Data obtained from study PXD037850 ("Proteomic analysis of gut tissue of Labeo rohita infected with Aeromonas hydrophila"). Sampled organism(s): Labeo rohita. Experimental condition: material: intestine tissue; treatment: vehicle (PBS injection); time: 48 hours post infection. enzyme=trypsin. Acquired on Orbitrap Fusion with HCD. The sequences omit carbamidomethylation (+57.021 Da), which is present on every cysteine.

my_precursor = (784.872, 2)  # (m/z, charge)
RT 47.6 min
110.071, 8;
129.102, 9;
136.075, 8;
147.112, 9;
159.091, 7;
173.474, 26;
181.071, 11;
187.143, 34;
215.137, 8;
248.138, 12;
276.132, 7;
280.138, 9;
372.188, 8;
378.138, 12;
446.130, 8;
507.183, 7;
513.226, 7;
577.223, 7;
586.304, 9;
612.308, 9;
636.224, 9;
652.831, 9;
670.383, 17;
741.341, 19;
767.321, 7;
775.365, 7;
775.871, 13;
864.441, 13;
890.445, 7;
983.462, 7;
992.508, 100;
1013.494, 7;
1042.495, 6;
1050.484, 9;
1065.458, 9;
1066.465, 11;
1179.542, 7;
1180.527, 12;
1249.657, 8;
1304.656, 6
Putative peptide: DGM[+15.9949]SGLP[+15.9949]GPIGP[+15.9949]P[+15.9949]GPR
Posterior probability: 15%
Competing matches: DGM[+15.9949]SGLP[+15.9949]GPIGPP[+15.9949]GP[+15.9949]R (confidence 15%); something else (confidence 70%)
Positional isomers that this scan does not fully resolve.
Annotation for the first candidate:
110.071, 8 unknown;
129.102, 9 unknown;
136.075, 8 unknown;
147.112, 9 unknown;
159.091, 7 unknown;
173.474, 26 unknown;
181.071, 11 unknown;
187.143, 34 unknown;
215.137, 8 unknown;
248.138, 12 unknown;
276.132, 7 unknown;
280.138, 9 unknown;
372.188, 8 unknown;
378.138, 12 unknown;
446.130, 8 b5-H2O;
507.183, 7 unknown;
513.226, 7 unknown;
577.223, 7 b6;
586.304, 9 unknown;
612.308, 9 y6;
636.224, 9 unknown;
652.831, 9 unknown;
670.383, 17 unknown;
741.341, 19 unknown;
767.321, 7 unknown;
775.365, 7 unknown;
775.871, 13 p-H2O 2+;
864.441, 13 unknown;
890.445, 7 unknown;
983.462, 7 unknown;
992.508, 100 y10;
1013.494, 7 unknown;
1042.495, 6 unknown;
1050.484, 9 unknown;
1065.458, 9 unknown;
1066.465, 11 unknown;
1179.542, 7 unknown;
1180.527, 12 unknown;
1249.657, 8 y13;
1304.656, 6 unknown